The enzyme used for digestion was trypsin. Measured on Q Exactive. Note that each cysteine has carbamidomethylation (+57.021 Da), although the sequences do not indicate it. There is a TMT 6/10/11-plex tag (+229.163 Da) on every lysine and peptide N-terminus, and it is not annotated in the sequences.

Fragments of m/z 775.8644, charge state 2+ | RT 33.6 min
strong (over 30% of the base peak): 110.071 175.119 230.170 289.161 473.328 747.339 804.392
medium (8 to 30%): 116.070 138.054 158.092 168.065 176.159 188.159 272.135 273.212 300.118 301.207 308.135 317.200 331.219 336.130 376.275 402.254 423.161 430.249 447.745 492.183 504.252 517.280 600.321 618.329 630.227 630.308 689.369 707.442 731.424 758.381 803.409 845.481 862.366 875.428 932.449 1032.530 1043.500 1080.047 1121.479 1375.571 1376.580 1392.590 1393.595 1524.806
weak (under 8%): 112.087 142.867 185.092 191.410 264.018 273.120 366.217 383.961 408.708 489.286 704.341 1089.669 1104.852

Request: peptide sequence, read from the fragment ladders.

The uncharged mass of the precursor at m/z 775.8644 (2+) is 1549.714 Da.

The y ions, taken from the C-terminus, build up from water plus a proton (19.018):
y1 175.119: +156.101 = R
y2 289.161: +114.042 = N
y(n) 747.339: +458.178 = a gap, left open
y(n) 862.366: +115.027 = maybe D
y(n) 1121.479: +259.113 = a gap consistent with C(+57.02) + V, or M + Q
Subtract the last y ion from the whole peptide (MH+): 429.24 = a gap consistent with A + E, after taking off the terminal +229.16

The b series goes from the N-terminus, and its starting value is a proton (1.007):
b1 301.207: +300.200 = A with the terminal +229.16
b2 430.249: +129.042 = E
b3 517.280: +87.031 = S
b4 618.329: +101.049 = T
b5 689.369: +71.040 = A
b6 804.392: +115.023 = maybe D
b7 875.428: +71.036 = A
b8 932.449: +57.021 = G

From b 932.449, y 289.161 and the neutral mass: 330.12 = a gap, left open

Result: AESTA<115.023>AG<330.12>NR, incomplete where a mass is shown.

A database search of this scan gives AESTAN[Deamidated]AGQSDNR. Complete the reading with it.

115.023 Da is N[Deamidated], whose residues add up to 115.027.
330.12 Da is QSD, whose residues add up to 330.118.
Calculated mass 1549.717 Da; observed 1549.714 Da.

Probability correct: 99%
Ions assigned:
- y1, 175.12
- y2, 289.16
- y7, 747.34
- y8, 862.37
- y11, 1121.48
- b1, 301.21
- b2, 430.25
- b3, 517.28
- b4, 618.33
- b5, 689.37
- b6, 804.39
- b7, 875.43
- b8, 932.45
- y1-NH3, 158.09
- y2-NH3, 272.14
- b4-H2O, 600.32
- a1, 273.21
- a2, 402.25
- a3, 489.29
- internal-GQS, 273.12
- immonium R-NH3, 112.09
- tag ion, 230.17